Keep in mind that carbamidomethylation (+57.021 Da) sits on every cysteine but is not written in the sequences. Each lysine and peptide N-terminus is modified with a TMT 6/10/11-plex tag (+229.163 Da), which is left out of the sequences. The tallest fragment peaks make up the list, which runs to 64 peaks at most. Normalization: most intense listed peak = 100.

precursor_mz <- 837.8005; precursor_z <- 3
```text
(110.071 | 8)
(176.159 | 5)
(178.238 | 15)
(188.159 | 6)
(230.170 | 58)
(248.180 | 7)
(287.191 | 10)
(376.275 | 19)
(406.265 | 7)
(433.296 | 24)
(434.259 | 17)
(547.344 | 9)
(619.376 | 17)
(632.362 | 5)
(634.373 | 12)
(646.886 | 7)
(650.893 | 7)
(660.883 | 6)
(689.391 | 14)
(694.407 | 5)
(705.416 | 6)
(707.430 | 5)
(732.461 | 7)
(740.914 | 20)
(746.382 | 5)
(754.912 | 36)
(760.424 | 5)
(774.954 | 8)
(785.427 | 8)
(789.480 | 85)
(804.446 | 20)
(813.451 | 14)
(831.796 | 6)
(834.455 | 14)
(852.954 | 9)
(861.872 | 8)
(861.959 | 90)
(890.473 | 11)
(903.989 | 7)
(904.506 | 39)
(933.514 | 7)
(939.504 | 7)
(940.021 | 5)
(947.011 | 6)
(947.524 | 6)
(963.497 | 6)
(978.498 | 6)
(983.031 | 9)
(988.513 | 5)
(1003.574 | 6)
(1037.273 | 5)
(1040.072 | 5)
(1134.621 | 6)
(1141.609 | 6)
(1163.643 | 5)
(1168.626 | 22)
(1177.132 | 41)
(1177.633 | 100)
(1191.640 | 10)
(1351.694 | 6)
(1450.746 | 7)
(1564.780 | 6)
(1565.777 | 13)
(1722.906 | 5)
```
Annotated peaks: y1 (376.28), y2 (433.30), y3 (619.38), y4 (732.46), y5 (789.48), y6 (904.51), y7 (1003.57), y8 (1134.62), y9 (1191.64), y10^2 (774.95), y12^2 (903.99), y13^2 (939.50), y14^2 (983.03), b1 (287.19), b2 (434.26), b3 (547.34), b4 (634.37), b5 (705.42), b6 (834.46), b7 (963.50), b8^2 (660.88), b9^2 (689.39), b10^2 (754.91), b11^2 (804.45), b12 (1722.91), b12^2 (861.96), b13^2 (890.47), b14^2 (947.01), b12-H2O^2 (852.95), a2 (406.27), p-H2O^3 (831.80), tag ion (230.17)
What it could be:
1) GFLSAEEKGMVN[+0.9840]GLWGK (firm, 99%)
Elemental formula: C106[13C]12H186N23[15N]3O31S
Calculated mass: 2510.3812 Da
Intensity explained: 61%
Cleavages seen: 16 of 16
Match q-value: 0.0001
From protein: Globin A1 (GLNA1, M3WVZ4)
Protein positions: 2-18
Protein's organism: Felis catus

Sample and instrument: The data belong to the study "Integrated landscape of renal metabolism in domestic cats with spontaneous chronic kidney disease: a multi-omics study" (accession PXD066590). Species sampled: Felis catus. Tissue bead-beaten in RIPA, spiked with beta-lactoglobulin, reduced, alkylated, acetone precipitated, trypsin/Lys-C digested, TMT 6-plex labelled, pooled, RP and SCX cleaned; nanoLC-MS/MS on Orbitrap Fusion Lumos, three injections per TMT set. Enzyme: trypsin. Acquired on Orbitrap Fusion Lumos.